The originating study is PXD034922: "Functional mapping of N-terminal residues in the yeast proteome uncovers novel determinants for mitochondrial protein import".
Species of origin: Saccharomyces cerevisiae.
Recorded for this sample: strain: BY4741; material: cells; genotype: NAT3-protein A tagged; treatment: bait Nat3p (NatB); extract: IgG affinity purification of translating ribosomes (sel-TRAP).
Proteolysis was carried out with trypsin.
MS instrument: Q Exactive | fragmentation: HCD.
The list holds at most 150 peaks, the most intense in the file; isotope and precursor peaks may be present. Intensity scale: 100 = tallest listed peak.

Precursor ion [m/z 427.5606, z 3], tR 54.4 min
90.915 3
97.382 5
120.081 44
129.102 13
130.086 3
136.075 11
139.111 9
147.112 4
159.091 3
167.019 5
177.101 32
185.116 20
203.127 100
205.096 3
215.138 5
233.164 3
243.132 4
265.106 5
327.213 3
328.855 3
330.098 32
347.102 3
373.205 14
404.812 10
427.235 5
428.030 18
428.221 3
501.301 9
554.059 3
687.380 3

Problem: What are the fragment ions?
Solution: 147.112 (y1), 373.205 (y3), 501.301 (y4), 687.380 (y5), 205.096 (b2), 129.102 (y1-H2O), 130.086 (y1-NH3), 177.101 (a2), 120.081 (imm F), 159.091 (imm W)

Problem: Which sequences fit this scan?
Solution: GFELFWKPEK
Estimated probability: 0.99

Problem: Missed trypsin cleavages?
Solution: Missed sites: 0.

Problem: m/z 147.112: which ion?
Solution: m/z 147.112: y1, the last residue (K), charge 1+.